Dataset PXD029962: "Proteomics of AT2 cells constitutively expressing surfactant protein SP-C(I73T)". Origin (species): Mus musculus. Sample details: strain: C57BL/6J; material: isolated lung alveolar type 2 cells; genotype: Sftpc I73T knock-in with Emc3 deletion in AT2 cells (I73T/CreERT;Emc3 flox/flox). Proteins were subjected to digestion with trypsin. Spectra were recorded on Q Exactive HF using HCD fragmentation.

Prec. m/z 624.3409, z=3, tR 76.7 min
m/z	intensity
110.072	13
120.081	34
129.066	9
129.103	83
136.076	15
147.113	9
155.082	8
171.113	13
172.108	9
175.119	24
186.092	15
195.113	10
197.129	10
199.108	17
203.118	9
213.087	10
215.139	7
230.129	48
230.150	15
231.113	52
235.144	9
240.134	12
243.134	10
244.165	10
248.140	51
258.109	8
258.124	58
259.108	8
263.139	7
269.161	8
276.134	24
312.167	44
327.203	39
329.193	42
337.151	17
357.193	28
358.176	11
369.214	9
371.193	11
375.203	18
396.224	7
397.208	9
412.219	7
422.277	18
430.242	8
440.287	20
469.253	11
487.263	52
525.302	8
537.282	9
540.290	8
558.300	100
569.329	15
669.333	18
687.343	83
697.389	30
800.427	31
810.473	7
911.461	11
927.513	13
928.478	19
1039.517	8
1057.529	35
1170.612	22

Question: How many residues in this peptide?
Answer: Number of residues: 17.

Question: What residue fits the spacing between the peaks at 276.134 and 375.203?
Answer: The spacing comes out at 99.069. That corresponds to valine (V), residue mass 99.068.

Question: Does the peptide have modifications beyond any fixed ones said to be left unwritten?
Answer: No, nothing to report.

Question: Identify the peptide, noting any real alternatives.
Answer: QFVPTKIEQIEAGTPGR (confidence 99%)

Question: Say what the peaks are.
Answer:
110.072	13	?
120.081	34	F immonium
129.066	9	internal AG
129.103	83	?
136.076	15	?
147.113	9	?
155.082	8	internal PG
171.113	13	internal PT-CO
172.108	9	?
175.119	24	y1
186.092	15	?
195.113	10	?
197.129	10	internal VP
199.108	17	internal PT
203.118	9	?
213.087	10	?
215.139	7	internal IE-CO
230.129	48	?
230.150	15	internal TK
231.113	52	?
235.144	9	?
240.134	12	?
243.134	10	internal IE
244.165	10	?
248.140	51	a2
258.109	8	internal EQ
258.124	58	b2-H2O
259.108	8	b2-NH3
263.139	7	?
269.161	8	?
276.134	24	b2
312.167	44	y3-NH3
327.203	39	internal PTK
329.193	42	y3
337.151	17	?
357.193	28	b3-H2O
358.176	11	b3-NH3
369.214	9	?
371.193	11	internal IEQ
375.203	18	b3
396.224	7	?
397.208	9	?
412.219	7	?
422.277	18	?
430.242	8	y4
440.287	20	internal PTKI
469.253	11	y5-H2O
487.263	52	y5
525.302	8	?
537.282	9	?
540.290	8	y6-H2O
558.300	100	y6
569.329	15	internal PTKIE
669.333	18	y7-H2O
687.343	83	y7
697.389	30	internal PTKIEQ
800.427	31	y8
810.473	7	?
911.461	11	y9-NH3
927.513	13	?
928.478	19	y9
1039.517	8	y10-H2O
1057.529	35	y10
1170.612	22	y11

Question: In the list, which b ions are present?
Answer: b2 and b3.

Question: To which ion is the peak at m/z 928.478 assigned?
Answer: The identity of the m/z 928.478 peak is y9: the last 9 residues (QIEAGTPGR), charge 1+.

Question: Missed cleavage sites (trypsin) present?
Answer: Missed cleavages: 1; C-terminal to K6.

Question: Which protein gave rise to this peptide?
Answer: Thioredoxin reductase 1, cytoplasmic (Txnrd1, Q9JMH6), residues 364 to 380.